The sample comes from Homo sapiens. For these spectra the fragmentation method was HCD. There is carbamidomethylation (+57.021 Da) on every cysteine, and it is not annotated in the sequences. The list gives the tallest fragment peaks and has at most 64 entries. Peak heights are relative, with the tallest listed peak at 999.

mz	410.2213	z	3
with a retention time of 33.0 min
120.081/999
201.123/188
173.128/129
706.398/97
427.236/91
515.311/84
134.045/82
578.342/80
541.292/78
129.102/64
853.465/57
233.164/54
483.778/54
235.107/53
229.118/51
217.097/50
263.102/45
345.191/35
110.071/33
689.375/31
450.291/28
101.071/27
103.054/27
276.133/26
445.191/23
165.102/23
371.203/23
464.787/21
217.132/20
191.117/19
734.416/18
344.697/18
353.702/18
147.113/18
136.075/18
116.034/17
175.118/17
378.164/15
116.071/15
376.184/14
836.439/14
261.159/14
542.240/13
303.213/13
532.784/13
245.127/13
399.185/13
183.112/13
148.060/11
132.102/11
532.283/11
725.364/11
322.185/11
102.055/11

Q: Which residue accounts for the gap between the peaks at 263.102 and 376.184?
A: Gap of 113.082 observed, consistent with residue mass 113.084 for leucine or isoleucine (L/I).

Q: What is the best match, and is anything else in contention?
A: FDLFQQFRK, confident, 99%

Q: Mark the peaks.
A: y1 = 147.11, y2 = 303.21, y4 = 578.34, y5 = 706.40, y5++ = 353.70, y6 = 853.47, y6++ = 427.24, y7++ = 483.78, y8++ = 541.29, b2 = 263.10, b3 = 376.18, y1-H2O = 129.10, y3-NH3++ = 217.13, y5-NH3 = 689.38, y5-NH3++ = 345.19, y6-NH3 = 836.44, y8-H2O++ = 532.28, y8-NH3++ = 532.78, a2 = 235.11, internal-DL-CO = 201.12, internal-DL = 229.12, internal-LF-CO = 233.16, internal-LF = 261.16, internal-FQ = 276.13, Q immonium = 101.07, F immonium = 120.08